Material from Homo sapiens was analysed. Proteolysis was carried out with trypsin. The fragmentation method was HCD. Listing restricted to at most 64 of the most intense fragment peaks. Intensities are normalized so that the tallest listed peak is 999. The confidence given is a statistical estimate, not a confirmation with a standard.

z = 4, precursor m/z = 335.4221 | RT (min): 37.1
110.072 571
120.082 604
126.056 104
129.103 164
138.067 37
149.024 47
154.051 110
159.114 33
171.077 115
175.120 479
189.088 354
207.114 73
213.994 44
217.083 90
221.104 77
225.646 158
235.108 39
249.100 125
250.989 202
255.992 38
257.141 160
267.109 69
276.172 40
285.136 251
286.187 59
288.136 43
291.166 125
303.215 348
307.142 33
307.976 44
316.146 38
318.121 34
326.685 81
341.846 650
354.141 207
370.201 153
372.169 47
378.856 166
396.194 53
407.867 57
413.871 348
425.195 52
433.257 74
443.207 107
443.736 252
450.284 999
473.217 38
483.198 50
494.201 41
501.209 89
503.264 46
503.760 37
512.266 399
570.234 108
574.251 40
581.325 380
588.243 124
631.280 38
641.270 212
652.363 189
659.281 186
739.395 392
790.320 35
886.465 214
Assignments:
* 450.284 = y3
* 341.846 = y8+++
* 120.082 = Imm-F
* 110.072 = Imm-H
* 175.120 = y1
* 512.266 = y8++
* 739.395 = y6
* 581.325 = y4
* 189.088 = internal SE-CO
* 303.215 = y2
* 413.871 = y10+++
* 443.736 = y7++
* 285.136 = internal HF
* 886.465 = y7
* 354.141 = internal SEH
* 652.363 = y5
* 257.141 = internal HF-CO
* 225.646 = y3++
* 370.201 = y6++
* 249.100 = internal EH-H2O
* 291.166 = y4++
* 443.207 = internal HFSA
* 217.083 = internal SE
* 501.209 = internal SEHF
* 326.685 = y5++
* 433.257 = y3-NH3
* 207.114 = internal FS-CO
* 267.109 = internal EH
* 286.187 = y2-NH3
* 372.169 = internal HFS
* 503.264 = y8-H2O++
* 276.172 = internal FK
* 235.108 = internal FS
* 159.114 = a2
ID: VSEHFSAMFKR - firm
PTMs: none
Calculated mass: 1337.6550 Da
Error: +3.2 ppm
Explained intensity: 78%
Neutral mass: 1337.659 Da